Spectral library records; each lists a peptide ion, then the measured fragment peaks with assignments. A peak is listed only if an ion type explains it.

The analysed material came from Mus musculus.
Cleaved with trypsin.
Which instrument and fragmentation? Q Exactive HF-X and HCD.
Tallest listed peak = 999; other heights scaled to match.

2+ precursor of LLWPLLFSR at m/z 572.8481
x:120.081, rel_int:247, id:immonium F
x:159.092, rel_int:929, id:immonium W
x:175.119, rel_int:85, id:y1
x:199.181, rel_int:311, id:a2
x:227.176, rel_int:248, id:b2
x:366.723, rel_int:186, id:y6²⁺
x:409.217, rel_int:104, id:y3
x:459.763, rel_int:132, id:y7²⁺
x:522.302, rel_int:147, id:y4
x:635.385, rel_int:126, id:y5
x:732.440, rel_int:999, id:y6
x:918.519, rel_int:237, id:y7
Confidence in the match: 0.99

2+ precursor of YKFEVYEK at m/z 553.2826
x:102.055, rel_int:45, id:immonium E
x:120.081, rel_int:856, id:immonium F
x:129.102, rel_int:999, id:y1-H2O
x:130.087, rel_int:88, id:y1-NH3
x:136.076, rel_int:293, id:immonium Y
x:147.113, rel_int:176, id:y1
x:258.144, rel_int:66, id:y2-H2O
x:275.139, rel_int:46, id:b2-NH3
x:276.156, rel_int:66, id:y2
x:292.165, rel_int:112, id:b2
x:376.186, rel_int:63, id:int. FEV
x:439.219, rel_int:110, id:y3
x:463.238, rel_int:36, id:y7-NH3²⁺
x:471.750, rel_int:121, id:y7²⁺
x:538.288, rel_int:82, id:y4
x:814.398, rel_int:466, id:y6
x:942.497, rel_int:45, id:y7
x:959.458, rel_int:35, id:b7
Confidence in the match: 0.99

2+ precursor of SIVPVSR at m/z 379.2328
x:169.134, rel_int:70, id:int. VP-CO
x:173.129, rel_int:999, id:a2
x:175.119, rel_int:250, id:y1
x:197.129, rel_int:93, id:int. VP
x:201.124, rel_int:716, id:b2
x:229.640, rel_int:274, id:y4²⁺
x:245.126, rel_int:44, id:y2-NH3
x:262.151, rel_int:40, id:y2
x:279.175, rel_int:60, id:y5²⁺
x:300.193, rel_int:38, id:b3
x:441.251, rel_int:45, id:y4-NH3
x:458.273, rel_int:990, id:y4
x:557.341, rel_int:490, id:y5
Confidence in the match: 0.95

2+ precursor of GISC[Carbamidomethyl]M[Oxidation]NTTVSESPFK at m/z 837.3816
x:129.103, rel_int:88, id:y1-H2O
x:133.043, rel_int:104, id:immonium C(cam)
x:143.118, rel_int:564, id:a2
x:147.113, rel_int:170, id:y1
x:171.113, rel_int:273, id:b2
x:220.075, rel_int:73, id:int. SC[Carbamidomethyl]-CO
x:245.129, rel_int:57, id:int. PF
x:248.070, rel_int:313, id:int. SC[Carbamidomethyl]
x:258.145, rel_int:122, id:b3
x:262.086, rel_int:71, id:int. M[Oxidation]N
x:294.183, rel_int:95, id:y2
x:308.074, rel_int:86, id:int. C[Carbamidomethyl]M[Oxidation]
x:391.235, rel_int:715, id:y3
x:395.104, rel_int:84, id:int. SC[Carbamidomethyl]M[Oxidation]
x:400.166, rel_int:84, id:b4-H2O
x:478.267, rel_int:599, id:y4
x:509.149, rel_int:67, id:int. SC[Carbamidomethyl]M[Oxidation]N
x:607.310, rel_int:181, id:y5
x:620.286, rel_int:55, id:y11-NH3²⁺
x:628.792, rel_int:72, id:y11²⁺
x:694.342, rel_int:999, id:y6
x:699.806, rel_int:79, id:y12-H2O²⁺
x:700.301, rel_int:129, id:y12-NH3²⁺
x:708.809, rel_int:259, id:y12²⁺
x:720.327, rel_int:55, id:y13-CH4SO²⁺
x:720.832, rel_int:58, id:y13-CH4SO²⁺ isotope
x:743.321, rel_int:126, id:y13-H2O²⁺
x:743.814, rel_int:126, id:y13-NH3²⁺
x:752.328, rel_int:142, id:y13²⁺
x:793.413, rel_int:396, id:y7
x:805.380, rel_int:78, id:parent-CH4SO²⁺
x:828.373, rel_int:67, id:parent-H2O²⁺
x:828.882, rel_int:90, id:parent-H2O²⁺ isotope
x:894.457, rel_int:621, id:y8
x:995.506, rel_int:343, id:y9
x:1091.530, rel_int:64, id:y10-H2O
x:1092.529, rel_int:110, id:y10-NH3
x:1109.547, rel_int:577, id:y10
x:1192.582, rel_int:154, id:y11-CH4SO
x:1239.556, rel_int:66, id:y11-NH3
x:1256.582, rel_int:315, id:y11
x:1416.608, rel_int:59, id:y12
x:1439.646, rel_int:63, id:y13-CH4SO
x:1503.649, rel_int:101, id:y13
Confidence in the match: 0.99

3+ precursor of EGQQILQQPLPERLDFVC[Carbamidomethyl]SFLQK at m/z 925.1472
x:101.071, rel_int:233, id:immonium Q
x:129.103, rel_int:117, id:y1-H2O
x:147.113, rel_int:121, id:y1
x:186.088, rel_int:120, id:int. GQ
x:242.150, rel_int:115, id:int. QI
x:257.124, rel_int:127, id:int. QQ
x:275.172, rel_int:137, id:y2
x:297.120, rel_int:408, id:b3-H2O
x:314.146, rel_int:190, id:int. GQQ
x:315.131, rel_int:116, id:b3
x:388.252, rel_int:106, id:y3
x:425.178, rel_int:483, id:b4-H2O
x:443.189, rel_int:258, id:b4
x:538.262, rel_int:366, id:b5-H2O
x:556.276, rel_int:217, id:b5
x:651.351, rel_int:110, id:b6-H2O
x:669.357, rel_int:106, id:b6
x:782.386, rel_int:130, id:y6
x:819.920, rel_int:541, id:y13²⁺
x:907.457, rel_int:121, id:b8-H2O
x:916.478, rel_int:134, id:y15-NH3²⁺
x:980.009, rel_int:103, id:y16-H2O²⁺
x:980.506, rel_int:308, id:y16-NH3²⁺
x:989.015, rel_int:287, id:y16²⁺
x:1028.526, rel_int:141, id:y8
x:1044.538, rel_int:249, id:y17-NH3²⁺
x:1053.049, rel_int:457, id:y17²⁺
x:1109.591, rel_int:999, id:y18²⁺
x:1166.136, rel_int:371, id:y19²⁺
x:1230.161, rel_int:162, id:y20²⁺
Confidence in the match: 0.99